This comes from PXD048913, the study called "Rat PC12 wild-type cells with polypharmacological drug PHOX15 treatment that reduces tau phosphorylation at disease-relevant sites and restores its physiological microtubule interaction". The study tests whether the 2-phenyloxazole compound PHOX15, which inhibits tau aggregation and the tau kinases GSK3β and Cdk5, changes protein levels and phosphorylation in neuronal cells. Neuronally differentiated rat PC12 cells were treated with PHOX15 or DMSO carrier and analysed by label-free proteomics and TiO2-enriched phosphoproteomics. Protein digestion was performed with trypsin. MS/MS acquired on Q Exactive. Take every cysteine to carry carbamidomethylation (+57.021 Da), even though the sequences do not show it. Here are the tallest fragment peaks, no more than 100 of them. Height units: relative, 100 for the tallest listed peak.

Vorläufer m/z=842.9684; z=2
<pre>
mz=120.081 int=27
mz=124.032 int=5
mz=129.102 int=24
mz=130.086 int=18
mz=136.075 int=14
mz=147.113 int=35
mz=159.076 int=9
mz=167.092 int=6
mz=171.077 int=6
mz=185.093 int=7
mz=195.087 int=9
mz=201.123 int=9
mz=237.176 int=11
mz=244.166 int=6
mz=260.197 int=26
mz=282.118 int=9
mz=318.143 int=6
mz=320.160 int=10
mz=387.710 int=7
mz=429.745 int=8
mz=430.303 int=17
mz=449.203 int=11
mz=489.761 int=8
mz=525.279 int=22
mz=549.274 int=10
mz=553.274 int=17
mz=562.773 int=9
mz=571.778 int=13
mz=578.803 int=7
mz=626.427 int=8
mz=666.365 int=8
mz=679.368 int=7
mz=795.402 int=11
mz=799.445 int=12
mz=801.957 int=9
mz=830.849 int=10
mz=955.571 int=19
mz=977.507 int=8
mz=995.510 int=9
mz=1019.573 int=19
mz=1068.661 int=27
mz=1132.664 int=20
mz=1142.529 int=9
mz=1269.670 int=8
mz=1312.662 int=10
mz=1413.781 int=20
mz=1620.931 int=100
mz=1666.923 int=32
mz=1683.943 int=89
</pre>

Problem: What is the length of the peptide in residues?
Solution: It has 16 residues.

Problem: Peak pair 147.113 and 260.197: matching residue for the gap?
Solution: A residue mass of 113.084, that of leucine or isoleucine (L/I), matches the observed gap of 113.084.

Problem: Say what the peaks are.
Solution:
| m/z | ion |
|---|---|
| 147.113 | y1 +K |
| 260.197 | y2 +L |
| 430.303 | y4 +GL |
| 1019.573 | y9 |
| 1132.664 | y10 +L |
| 1413.781 | y13 +SGH |
| 799.445 | y15 2+ +AL |
| 159.076 | b2 +SA |
| 553.274 | b6 |
| 666.365 | b7 +L |
| 795.402 | b8 +E |
| 995.510 | b10 +TV |
| 571.778 | b11 2+ +M[Oxidation] |
| 1312.662 | b13 +LG |
| 129.102 | y1-H2O |
| 130.086 | y1-NH3 |
| 626.427 | y6-CH4SO |
| 1068.661 | y10-CH4SO |
| 977.507 | b10-H2O |
| 562.773 | b11-H2O 2+ |
| 244.166 | a3 |
| 525.279 | a6 |
| 282.118 | SGH internal |

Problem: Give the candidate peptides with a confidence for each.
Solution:
1) SALSGHLETVM[Oxidation]LGLLK (99%)